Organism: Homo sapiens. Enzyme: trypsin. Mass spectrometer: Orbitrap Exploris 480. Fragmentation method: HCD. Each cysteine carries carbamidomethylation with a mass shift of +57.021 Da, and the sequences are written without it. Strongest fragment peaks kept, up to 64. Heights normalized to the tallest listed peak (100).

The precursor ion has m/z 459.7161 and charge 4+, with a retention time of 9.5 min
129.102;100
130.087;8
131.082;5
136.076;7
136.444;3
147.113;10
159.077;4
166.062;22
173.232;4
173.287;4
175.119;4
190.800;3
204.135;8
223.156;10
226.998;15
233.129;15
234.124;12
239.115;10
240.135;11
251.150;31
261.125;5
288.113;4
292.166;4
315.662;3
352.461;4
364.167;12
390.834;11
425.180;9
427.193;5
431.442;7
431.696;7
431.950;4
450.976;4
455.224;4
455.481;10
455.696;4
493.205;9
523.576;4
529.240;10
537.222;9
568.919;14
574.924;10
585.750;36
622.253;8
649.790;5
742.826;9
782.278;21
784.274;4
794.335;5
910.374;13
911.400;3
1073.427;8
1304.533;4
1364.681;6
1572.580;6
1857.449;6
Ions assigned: none
Peptide: none found
Precursor neutral mass: 1834.835 Da